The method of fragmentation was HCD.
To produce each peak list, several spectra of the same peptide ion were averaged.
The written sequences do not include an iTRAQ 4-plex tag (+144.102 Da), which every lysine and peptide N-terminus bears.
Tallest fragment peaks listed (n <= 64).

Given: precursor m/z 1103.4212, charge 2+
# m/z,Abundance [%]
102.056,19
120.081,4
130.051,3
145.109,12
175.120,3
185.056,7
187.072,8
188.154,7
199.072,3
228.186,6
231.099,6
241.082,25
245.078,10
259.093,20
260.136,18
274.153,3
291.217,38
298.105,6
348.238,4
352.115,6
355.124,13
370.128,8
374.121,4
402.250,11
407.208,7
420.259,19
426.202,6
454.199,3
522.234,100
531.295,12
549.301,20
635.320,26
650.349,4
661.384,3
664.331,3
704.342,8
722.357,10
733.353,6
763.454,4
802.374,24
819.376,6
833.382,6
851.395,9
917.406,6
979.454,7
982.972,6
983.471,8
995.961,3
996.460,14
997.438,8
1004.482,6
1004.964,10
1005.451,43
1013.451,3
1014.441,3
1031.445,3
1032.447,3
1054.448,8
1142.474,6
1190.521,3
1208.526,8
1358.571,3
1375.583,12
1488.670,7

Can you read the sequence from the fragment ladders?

The neutral mass of the precursor (m/z 1103.4212, 2+) is 2204.828 Da.

y series from the C-terminal end, starting value H2O + H+ (19.018):
y1 291.217: +272.199 = K(+144.10)
y2 420.259: +129.042 = E
y3 549.301: +129.042 = E
y4 664.331: +115.030 = D
The gap from the last y ion to the whole peptide (MH+) is 1541.50, which corresponds to an unresolved gap

b fragments, read from the N-terminus, starting with one proton (1.007):
b1 260.136: +259.129 = D with the terminal +144.10
b2 407.208: +147.072 = F
b3 522.234: +115.026 = D
b4 635.320: +113.086 = L/I
b5 722.357: +87.037 = S
b6 851.395: +129.038 = E
b7 979.454: +128.059 = Q
b9 1208.526: +229.072 = maybe D + N; order not shown

Joining the ladders at b 1208.526 and y 664.331: 333.99 = an unresolved gap

These singly charged ions give only part of the sequence: DFDLSEQ[229.072][333.99]DEEK. Read L as L or I.

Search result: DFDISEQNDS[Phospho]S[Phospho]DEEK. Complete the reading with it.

ND accounts for the 229.072 gap (calc. 229.070).
S[Phospho]S[Phospho] accounts for the 333.99 gap (calc. 333.997).
Peptide mass: 2204.828 Da (calculated).

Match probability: 0.99
Peak labels: y1 (291.217) | y2 (420.259) | y3 (549.301) | y4 (664.331) | b1 (260.136) | b2 (407.208) | b3 (522.234) | b4 (635.320) | b5 (722.357) | b6 (851.395) | b7 (979.454) | b9 (1208.526) | y2-H2O (402.250) | y3-H2O (531.295) | y5-H3PO4 (733.353) | b5-H2O (704.342) | b6-H2O (833.382) | b9-H2O (1190.521) | precursor-H3PO4^2+ (1054.448) | internal EE-CO (231.099) | internal EE-H2O (241.082) | internal DE (245.078) | internal EE (259.093) | internal DEE (374.121) | E immonium (102.056) | F immonium (120.081) | cleaved tag (145.109)